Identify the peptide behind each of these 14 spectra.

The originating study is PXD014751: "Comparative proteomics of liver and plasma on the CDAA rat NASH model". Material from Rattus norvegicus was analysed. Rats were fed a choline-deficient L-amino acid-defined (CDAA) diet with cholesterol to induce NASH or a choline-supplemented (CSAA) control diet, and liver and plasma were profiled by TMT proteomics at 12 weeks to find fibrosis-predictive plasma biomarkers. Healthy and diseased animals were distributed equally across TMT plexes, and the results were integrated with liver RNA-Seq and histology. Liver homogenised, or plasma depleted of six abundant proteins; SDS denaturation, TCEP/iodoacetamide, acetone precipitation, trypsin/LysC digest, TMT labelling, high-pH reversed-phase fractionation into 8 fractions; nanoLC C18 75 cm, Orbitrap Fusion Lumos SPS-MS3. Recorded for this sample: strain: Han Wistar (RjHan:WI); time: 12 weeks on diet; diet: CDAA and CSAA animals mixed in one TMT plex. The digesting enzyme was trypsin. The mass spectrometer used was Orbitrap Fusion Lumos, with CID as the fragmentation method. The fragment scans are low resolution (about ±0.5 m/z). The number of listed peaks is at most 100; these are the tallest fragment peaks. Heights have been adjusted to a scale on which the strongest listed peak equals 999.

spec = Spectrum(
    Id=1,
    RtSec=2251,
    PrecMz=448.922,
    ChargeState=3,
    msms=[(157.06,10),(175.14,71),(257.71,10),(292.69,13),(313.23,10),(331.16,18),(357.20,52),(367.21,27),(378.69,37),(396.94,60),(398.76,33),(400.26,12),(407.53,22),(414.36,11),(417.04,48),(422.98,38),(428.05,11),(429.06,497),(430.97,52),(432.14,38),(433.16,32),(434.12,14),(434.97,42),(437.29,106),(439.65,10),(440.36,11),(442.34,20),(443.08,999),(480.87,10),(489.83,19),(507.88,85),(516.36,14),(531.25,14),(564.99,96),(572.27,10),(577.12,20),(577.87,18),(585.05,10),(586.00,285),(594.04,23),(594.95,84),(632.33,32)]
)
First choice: [+229.1629]-QRLEEERR 0.95
Matched peaks:
175.14 y1
378.69 b4 2+
442.34 y3-H2O
507.88 b6 2+
586.00 b7 2+

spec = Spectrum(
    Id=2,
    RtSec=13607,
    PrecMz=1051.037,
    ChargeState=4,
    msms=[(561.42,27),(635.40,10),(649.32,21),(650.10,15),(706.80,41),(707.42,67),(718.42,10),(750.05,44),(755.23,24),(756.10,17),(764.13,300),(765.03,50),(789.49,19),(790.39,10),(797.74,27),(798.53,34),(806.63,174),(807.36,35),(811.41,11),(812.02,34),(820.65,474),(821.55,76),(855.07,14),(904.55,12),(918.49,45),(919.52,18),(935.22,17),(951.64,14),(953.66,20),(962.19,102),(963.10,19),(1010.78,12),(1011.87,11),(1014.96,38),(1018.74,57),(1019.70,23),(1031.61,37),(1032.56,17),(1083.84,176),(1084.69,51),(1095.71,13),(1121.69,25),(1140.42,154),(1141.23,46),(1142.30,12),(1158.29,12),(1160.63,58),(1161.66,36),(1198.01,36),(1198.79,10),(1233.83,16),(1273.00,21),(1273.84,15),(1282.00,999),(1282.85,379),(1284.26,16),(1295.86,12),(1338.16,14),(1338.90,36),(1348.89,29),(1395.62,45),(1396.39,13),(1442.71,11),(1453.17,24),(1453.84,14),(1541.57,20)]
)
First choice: [+229.1629]-SQC[+57.0215]LAEIEHDNIPADLPSIAADFVEDK[+229.1629]EVC[+57.0215]K[+229.1629] 0.99
Matched peaks:
561.42 y5 2+
649.32 b9 2+
706.80 b10 2+
764.13 b11 2+
806.63 y9 2+
820.65 b12 2+
918.49 b6
919.52 b6 iso1
962.19 b15 2+
1018.74 b16 2+
1031.61 b7
1032.56 b7 iso1
1083.84 y15 2+
1121.69 y5
1140.42 y16 2+
1160.63 b8
1161.66 b8 iso1
1198.01 y17 2+
1282.00 y19 2+

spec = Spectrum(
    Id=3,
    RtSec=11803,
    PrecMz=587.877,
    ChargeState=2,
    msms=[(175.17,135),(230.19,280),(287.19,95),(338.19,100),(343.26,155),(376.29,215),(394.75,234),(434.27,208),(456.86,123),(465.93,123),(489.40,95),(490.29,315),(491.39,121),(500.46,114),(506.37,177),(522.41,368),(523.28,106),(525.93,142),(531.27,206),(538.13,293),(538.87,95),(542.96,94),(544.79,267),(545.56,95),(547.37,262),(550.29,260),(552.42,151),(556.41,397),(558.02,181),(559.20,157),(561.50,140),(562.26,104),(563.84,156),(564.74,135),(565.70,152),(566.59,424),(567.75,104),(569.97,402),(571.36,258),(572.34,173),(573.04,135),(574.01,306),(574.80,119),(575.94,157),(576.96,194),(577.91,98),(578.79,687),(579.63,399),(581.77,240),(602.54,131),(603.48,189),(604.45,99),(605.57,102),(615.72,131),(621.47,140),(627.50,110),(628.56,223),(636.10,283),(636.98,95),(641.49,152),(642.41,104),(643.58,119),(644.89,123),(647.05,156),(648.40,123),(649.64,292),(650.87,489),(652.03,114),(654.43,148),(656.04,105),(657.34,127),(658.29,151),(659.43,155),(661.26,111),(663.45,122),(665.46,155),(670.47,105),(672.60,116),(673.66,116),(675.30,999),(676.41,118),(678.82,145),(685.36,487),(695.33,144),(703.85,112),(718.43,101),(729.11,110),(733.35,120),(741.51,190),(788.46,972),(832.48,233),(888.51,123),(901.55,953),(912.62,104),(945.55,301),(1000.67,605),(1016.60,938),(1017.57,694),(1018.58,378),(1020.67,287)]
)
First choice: [+229.1629]-GFIQLLVR 0.99
Matched peaks:
175.17 y1
287.19 b1
434.27 b2
500.46 y4
547.37 b3
578.79 parent-H2O 2+
657.34 b4-H2O
675.30 b4
676.41 b4 iso1
741.51 y6
788.46 b5
888.51 y7
901.55 b6
1000.67 b7

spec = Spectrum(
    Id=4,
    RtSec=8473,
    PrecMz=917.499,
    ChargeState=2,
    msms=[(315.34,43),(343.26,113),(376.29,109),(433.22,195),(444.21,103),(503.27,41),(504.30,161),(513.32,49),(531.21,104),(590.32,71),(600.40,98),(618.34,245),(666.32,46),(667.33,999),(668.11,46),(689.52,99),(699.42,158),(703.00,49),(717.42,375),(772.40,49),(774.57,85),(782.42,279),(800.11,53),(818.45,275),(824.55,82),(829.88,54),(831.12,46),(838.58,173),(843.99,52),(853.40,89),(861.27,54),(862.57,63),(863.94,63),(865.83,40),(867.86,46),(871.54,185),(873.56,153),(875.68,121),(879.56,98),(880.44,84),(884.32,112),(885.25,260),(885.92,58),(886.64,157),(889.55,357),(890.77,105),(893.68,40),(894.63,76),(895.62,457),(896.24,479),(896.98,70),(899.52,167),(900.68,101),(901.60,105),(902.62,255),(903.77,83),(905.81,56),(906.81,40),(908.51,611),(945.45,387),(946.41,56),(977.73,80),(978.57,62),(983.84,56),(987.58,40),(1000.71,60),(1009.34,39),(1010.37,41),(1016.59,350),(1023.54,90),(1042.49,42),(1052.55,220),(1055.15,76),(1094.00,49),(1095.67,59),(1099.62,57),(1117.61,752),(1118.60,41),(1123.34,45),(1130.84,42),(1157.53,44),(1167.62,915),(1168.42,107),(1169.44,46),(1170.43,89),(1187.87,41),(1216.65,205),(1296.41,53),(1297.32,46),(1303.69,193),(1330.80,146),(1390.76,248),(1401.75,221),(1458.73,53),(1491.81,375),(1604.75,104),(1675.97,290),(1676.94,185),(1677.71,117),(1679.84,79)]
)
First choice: [+229.1629]-LTSSVTAYDYAGK[+229.1629] 0.99
Matched peaks:
315.34 a1
343.26 b1
376.29 y1
433.22 y2
444.21 b2
503.27 a3
504.30 y3
513.32 b3-H2O
531.21 b3
590.32 a4
600.40 b4-H2O
618.34 b4
667.33 y4
689.52 a5
699.42 b5-H2O
717.42 b5
782.42 y5
818.45 b6
871.54 b7-H2O
889.55 b7
908.51 parent-H2O 2+
945.45 y6
946.41 y6 iso1
1016.59 y7
1052.55 b8
1099.62 y8-H2O
1117.61 y8
1118.60 y8 iso1
1167.62 b9
1168.42 b9 iso1
1216.65 y9
1303.69 y10
1330.80 b10
1390.76 y11
1401.75 b11
1458.73 b12
1491.81 y12

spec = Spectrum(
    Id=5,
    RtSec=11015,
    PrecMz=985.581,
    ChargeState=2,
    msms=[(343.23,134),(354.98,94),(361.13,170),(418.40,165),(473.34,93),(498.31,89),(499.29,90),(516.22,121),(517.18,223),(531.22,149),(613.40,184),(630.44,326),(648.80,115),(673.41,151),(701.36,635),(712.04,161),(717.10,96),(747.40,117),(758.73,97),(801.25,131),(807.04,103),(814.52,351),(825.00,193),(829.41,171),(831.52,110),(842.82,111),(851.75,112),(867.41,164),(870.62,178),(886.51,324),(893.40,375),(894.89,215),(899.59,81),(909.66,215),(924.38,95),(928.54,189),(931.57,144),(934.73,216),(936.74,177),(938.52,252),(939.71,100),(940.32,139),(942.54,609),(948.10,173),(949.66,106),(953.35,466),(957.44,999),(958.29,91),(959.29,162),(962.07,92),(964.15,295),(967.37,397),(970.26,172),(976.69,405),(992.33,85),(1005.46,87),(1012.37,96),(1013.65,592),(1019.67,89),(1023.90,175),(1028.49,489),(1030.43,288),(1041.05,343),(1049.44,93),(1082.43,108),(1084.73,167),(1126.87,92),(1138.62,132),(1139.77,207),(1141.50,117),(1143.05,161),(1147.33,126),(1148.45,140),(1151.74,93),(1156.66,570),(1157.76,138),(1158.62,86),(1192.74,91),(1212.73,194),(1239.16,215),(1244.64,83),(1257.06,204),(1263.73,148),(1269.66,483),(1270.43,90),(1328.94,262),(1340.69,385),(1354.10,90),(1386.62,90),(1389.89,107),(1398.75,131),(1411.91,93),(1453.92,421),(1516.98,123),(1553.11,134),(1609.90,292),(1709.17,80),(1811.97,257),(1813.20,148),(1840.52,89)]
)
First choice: [+229.1629]-STVLALQAAGAQVVAVSR 0.99
Matched peaks:
361.13 y3
499.29 b3-H2O
517.18 b3
531.22 y5
630.44 y6 or b4
673.41 a5
701.36 b5
814.52 b6
829.41 y8
886.51 y9
942.54 b7
957.44 y10
958.29 y10 iso1
976.69 parent-H2O 2+
1013.65 b8
1028.49 y11
1084.73 b9
1138.62 y12-H2O
1141.50 b10
1156.66 y12
1157.76 y12 iso1
1212.73 b11
1269.66 y13
1340.69 y14
1453.92 y15
1609.90 b15

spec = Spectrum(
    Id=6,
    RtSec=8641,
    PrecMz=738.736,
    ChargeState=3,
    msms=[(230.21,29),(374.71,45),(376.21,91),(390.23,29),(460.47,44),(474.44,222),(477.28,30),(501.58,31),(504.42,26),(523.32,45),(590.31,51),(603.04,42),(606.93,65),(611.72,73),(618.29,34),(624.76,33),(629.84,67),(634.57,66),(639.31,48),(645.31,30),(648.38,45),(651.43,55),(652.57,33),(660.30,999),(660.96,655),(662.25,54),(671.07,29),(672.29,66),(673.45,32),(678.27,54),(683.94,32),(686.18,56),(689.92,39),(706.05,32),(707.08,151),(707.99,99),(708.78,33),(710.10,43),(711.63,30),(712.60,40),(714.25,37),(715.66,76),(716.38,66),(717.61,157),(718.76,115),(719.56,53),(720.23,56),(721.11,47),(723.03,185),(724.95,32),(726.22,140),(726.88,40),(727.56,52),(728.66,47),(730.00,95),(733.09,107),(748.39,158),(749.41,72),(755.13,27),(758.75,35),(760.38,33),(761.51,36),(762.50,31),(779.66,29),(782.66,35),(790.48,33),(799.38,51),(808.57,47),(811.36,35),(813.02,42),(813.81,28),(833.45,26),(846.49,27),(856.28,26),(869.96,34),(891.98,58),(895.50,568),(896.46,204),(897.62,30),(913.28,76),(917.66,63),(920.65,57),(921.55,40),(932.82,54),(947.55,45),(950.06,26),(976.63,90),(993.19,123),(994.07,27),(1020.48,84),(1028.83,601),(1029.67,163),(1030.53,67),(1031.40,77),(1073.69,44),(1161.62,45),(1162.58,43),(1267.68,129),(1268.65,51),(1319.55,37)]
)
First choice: [+229.1629]-C[+57.0215]SLK[+229.1629]PC[+57.0215]DFPQFK[+229.1629] 0.99
Matched peaks:
376.21 y1
390.23 b1
474.44 b4 2+
477.28 b2
523.32 y2
590.31 b3
660.30 b7 2+
733.09 parent-H2O 3+
748.39 y4
749.41 y4 iso1
895.50 y5
896.46 y5 iso1
947.55 b4
1267.68 y8
1268.65 y8 iso1
1319.55 b7

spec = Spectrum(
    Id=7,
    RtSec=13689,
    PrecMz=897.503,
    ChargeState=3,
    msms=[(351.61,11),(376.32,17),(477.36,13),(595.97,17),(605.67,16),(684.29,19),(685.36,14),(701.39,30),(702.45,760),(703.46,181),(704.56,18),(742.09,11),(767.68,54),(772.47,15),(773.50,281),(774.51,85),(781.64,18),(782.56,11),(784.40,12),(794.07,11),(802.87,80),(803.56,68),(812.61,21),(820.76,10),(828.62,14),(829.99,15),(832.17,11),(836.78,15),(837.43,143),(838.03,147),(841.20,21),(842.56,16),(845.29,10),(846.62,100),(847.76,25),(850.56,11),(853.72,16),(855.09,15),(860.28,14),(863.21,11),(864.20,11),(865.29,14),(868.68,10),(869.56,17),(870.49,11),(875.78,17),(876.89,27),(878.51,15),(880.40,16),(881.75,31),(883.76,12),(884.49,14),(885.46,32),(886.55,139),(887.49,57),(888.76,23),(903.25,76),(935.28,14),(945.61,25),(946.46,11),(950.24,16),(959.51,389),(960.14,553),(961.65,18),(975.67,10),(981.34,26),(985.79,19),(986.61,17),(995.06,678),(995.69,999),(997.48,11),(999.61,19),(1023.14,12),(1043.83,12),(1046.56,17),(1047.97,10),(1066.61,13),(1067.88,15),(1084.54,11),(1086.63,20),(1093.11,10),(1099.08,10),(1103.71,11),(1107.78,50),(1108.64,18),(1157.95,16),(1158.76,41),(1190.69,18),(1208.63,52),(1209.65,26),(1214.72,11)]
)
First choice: [+229.1629]-FAHDFLFTPVEASLLAPQTK[+229.1629] 0.99
Matched peaks:
702.45 y4
703.46 y4 iso1
767.68 b11 2+
773.50 y5
774.51 y5 iso1
802.87 b12 2+
837.43 b13-H2O 2+
846.62 b13 2+
886.55 y6
887.49 y6 iso1
903.25 b14 2+
959.51 b15 2+
995.06 b16 2+
1086.63 y8
1208.63 b8
1209.65 b8 iso1

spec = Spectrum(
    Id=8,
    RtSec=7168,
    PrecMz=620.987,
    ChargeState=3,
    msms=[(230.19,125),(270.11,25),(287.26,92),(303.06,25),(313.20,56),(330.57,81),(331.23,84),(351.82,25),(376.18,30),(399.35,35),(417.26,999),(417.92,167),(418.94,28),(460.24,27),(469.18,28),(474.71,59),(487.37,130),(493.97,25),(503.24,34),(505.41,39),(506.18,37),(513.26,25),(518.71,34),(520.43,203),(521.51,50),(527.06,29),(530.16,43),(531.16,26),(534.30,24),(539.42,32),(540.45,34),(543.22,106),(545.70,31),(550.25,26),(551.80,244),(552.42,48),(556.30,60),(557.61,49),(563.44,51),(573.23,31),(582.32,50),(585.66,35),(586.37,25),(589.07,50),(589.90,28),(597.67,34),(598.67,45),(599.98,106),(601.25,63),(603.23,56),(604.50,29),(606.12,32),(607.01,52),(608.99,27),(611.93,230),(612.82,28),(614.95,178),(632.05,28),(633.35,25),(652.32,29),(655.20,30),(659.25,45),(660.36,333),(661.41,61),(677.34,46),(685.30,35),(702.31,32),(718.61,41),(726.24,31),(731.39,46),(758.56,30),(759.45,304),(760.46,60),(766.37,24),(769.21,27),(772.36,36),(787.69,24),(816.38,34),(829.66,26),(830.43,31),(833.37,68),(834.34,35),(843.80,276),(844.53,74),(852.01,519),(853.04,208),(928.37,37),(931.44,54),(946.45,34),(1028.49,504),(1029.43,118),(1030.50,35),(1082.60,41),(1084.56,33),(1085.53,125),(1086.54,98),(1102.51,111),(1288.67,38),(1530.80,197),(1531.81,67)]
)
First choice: [+42.0106]-MEK[+229.1629]VPGDMEIERR 0.99
Matched peaks:
287.26 y4 2+
303.06 b2
313.20 y2-H2O
331.23 y2
417.26 y6 2+
460.24 y3
474.71 y7 2+
503.24 y8 2+
520.43 y11 3+
543.22 y9-NH3 2+ or y9-H2O 2+
551.80 y9 2+
556.30 y4-NH3
614.95 parent-H2O 3+
660.36 b3
661.41 b3 iso1
702.31 y5
759.45 b4
760.46 b4 iso1
833.37 y6
834.34 y6 iso1
843.80 b12 2+
1028.49 b7
1029.43 b7 iso1
1084.56 y9-H2O
1085.53 y9-NH3
1086.54 y9-NH3 iso1
1102.51 y9
1288.67 b9
1530.80 b11
1531.81 b11 iso1

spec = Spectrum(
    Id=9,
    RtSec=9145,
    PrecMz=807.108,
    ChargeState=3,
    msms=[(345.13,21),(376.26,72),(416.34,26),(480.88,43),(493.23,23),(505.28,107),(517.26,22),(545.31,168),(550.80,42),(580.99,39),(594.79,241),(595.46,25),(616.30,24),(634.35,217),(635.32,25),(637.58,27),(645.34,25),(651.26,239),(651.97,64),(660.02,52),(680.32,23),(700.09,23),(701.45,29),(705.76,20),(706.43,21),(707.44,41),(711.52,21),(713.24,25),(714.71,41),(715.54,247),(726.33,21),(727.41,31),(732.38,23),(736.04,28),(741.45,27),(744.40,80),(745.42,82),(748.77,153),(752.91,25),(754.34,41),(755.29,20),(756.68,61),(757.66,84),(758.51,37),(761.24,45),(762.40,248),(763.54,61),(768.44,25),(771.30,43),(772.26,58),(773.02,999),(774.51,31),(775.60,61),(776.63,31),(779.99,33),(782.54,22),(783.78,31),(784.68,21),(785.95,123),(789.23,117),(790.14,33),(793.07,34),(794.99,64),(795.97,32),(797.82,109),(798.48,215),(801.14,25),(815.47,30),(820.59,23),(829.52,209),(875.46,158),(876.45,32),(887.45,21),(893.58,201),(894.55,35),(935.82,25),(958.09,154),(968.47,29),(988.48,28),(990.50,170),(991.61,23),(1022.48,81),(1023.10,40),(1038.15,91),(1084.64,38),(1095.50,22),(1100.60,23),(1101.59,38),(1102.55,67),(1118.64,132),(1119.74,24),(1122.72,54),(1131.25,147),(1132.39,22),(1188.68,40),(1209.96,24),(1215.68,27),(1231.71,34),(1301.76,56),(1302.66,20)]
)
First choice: [+229.1629]-DK[+229.1629]EEEVIQDIQEEK[+229.1629] 0.99
Matched peaks:
345.13 b1
376.26 y1
505.28 y2
545.31 b5 2+
594.79 b6 2+
634.35 y3
635.32 y3 iso1
651.26 b7 2+
715.54 b8 2+
744.40 y4-H2O
745.42 y4-NH3
762.40 y4
763.54 y4 iso1
773.02 b9 2+
785.95 y11-H2O 2+
794.99 y11 2+
829.52 b10 2+
875.46 y5
876.45 y5 iso1
893.58 b11 2+
958.09 b12 2+
990.50 y6
991.61 y6 iso1
1022.48 b13 2+
1038.15 y13 2+
1118.64 y7
1119.74 y7 iso1
1188.68 b6
1231.71 y8
1301.76 b7
1302.66 b7 iso1

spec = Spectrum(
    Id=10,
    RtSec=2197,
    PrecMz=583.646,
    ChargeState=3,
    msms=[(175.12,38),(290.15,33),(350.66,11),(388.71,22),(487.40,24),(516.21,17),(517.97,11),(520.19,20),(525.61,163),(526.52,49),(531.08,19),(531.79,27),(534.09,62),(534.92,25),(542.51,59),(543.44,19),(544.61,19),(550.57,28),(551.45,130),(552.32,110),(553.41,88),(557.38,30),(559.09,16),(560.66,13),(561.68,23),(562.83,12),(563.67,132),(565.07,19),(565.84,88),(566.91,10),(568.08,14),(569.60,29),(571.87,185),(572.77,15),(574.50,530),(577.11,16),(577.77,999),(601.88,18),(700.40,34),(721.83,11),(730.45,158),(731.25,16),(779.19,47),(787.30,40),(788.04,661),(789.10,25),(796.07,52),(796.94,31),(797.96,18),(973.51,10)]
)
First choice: [+229.1629]-GRQEGSEK[+229.1629]EDR 0.90
Matched peaks:
175.12 y1
290.15 y2
388.71 y4 2+
525.61 y7 2+
577.77 parent-H2O 3+
700.40 b4
730.45 b9 2+
788.04 b10 2+
973.51 b7

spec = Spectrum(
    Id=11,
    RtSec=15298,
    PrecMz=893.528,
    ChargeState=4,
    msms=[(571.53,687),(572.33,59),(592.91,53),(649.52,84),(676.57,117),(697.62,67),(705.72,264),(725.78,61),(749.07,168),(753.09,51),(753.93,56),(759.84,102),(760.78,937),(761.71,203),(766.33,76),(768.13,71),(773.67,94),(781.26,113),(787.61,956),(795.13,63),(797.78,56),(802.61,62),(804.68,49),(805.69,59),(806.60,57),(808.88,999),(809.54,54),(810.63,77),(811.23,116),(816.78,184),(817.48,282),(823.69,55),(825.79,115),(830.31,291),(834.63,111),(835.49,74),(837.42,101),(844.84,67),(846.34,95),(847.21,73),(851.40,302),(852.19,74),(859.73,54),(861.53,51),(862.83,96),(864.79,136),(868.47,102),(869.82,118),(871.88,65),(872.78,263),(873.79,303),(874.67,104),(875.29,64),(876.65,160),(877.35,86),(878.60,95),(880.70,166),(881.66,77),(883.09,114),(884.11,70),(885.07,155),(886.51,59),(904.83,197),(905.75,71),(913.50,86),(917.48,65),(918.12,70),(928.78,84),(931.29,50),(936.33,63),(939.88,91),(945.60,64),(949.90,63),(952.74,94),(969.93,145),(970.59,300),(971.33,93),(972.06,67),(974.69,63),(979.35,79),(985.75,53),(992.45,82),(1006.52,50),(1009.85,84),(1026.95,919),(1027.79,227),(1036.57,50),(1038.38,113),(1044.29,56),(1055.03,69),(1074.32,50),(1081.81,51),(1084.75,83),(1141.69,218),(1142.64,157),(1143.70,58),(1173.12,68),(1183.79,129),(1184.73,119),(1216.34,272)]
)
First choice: [+229.1629]-LTADDLLLVLISGGGSALLPAPIPPVTLEEK[+229.1629] 0.90
Matched peaks:
571.53 y8 2+
676.57 y10 2+
760.78 y12 2+
834.63 b15 2+
873.79 y14 2+
913.50 b17 2+
952.74 y16 2+
1009.85 y18 2+
1026.95 b19 2+
1038.38 y19 2+
1084.75 b8
1141.69 y8
1142.64 y8 iso1
1183.79 b9
1184.73 b9 iso1

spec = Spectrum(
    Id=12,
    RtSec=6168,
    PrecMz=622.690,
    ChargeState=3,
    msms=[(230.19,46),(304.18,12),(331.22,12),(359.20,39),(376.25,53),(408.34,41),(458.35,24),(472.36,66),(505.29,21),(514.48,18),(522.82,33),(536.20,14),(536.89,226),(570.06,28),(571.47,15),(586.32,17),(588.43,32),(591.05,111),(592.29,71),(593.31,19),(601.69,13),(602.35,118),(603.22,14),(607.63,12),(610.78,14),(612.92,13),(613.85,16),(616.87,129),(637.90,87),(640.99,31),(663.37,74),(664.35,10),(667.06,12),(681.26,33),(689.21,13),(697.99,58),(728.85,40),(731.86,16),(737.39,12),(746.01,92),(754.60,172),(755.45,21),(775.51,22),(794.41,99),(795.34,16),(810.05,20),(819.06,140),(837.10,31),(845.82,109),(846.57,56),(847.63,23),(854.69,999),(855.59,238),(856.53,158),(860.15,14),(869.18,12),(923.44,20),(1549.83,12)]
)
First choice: [+229.1629]-ELNK[+229.1629]EMASEK[+229.1629] 0.99
Matched peaks:
376.25 y1
505.29 y2
536.89 b5 2+
586.32 b3
602.35 b6 2+
616.87 parent-H2O 3+
637.90 b7 2+
640.99 y7 2+
663.37 y4
664.35 y4 iso1
681.26 b8 2+
697.99 y8 2+
746.01 b9 2+
754.60 y9 2+
794.41 y5
795.34 y5 iso1
923.44 y6

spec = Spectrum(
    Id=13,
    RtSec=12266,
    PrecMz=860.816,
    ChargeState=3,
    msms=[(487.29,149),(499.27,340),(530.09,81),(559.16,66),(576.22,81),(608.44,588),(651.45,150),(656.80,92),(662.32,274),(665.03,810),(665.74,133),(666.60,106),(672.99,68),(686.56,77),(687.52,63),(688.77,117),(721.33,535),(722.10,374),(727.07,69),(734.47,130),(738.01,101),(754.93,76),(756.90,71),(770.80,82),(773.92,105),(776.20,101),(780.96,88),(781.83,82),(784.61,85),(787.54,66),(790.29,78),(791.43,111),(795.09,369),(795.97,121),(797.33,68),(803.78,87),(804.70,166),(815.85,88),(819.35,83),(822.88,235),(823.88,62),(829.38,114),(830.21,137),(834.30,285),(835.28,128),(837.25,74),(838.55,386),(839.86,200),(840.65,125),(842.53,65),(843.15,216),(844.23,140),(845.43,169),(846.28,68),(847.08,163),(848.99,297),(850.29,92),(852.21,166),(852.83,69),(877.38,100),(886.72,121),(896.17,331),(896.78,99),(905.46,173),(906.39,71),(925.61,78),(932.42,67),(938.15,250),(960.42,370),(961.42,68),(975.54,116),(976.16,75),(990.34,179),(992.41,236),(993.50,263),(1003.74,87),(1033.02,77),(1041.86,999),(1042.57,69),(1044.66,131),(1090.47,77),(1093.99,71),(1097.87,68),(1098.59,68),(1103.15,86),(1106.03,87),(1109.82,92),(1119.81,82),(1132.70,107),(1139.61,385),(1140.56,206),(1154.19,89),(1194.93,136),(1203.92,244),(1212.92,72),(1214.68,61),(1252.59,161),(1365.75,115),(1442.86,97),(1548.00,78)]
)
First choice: [+229.1629]-K[+229.1629]EGLSLEILFSDQYPQVR 0.99
Matched peaks:
487.29 b5 2+
499.27 y4
608.44 b7 2+
662.32 y5
665.03 b8 2+
721.33 b9 2+
790.29 y6
795.09 b10 2+
804.70 y13 2+
838.55 b11 2+
896.17 b12 2+
905.46 y7
906.39 y7 iso1
960.42 b13 2+
992.41 y8
1041.86 b14 2+
1139.61 y9
1140.56 y9 iso1
1154.19 b16 2+
1203.92 b17 2+
1252.59 y10
1365.75 y11

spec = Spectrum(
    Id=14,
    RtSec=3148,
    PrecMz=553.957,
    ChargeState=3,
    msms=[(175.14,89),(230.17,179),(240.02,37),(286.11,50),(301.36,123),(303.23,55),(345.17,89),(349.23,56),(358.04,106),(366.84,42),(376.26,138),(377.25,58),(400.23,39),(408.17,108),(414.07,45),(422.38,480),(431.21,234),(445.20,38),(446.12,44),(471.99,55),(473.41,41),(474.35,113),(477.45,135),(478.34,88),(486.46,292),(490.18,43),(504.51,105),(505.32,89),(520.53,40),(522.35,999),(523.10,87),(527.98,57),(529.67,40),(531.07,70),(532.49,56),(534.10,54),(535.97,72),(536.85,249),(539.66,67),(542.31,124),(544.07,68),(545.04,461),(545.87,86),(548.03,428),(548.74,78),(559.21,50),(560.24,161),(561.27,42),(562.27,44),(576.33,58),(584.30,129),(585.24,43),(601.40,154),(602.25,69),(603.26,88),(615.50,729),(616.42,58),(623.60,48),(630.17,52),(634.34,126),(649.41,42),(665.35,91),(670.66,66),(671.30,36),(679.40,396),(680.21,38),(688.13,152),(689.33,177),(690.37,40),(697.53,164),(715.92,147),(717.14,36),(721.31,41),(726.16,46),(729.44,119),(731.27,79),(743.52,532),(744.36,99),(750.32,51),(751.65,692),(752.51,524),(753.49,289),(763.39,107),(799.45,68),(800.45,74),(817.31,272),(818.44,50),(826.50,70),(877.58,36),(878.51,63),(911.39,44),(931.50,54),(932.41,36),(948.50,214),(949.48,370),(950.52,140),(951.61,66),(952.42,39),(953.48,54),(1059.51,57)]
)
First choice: [+229.1629]-QSRLEQEEQQR 0.99
Matched peaks:
175.14 y1
286.11 y2-NH3
301.36 b3 2+
303.23 y2
345.17 y5 2+
422.38 b5 2+
431.21 y3
445.20 b2
477.45 b6-H2O 2+
486.46 b6 2+
548.03 parent-H2O 3+
560.24 y4
561.27 y4 iso1
584.30 b3-NH3
585.24 b3-NH3 iso1
601.40 b3
602.25 b3 iso1
615.50 b8 2+
679.40 b9 2+
689.33 y5
690.37 y5 iso1
743.52 b10 2+
817.31 y6
818.44 y6 iso1
953.48 b6-H2O
1059.51 y8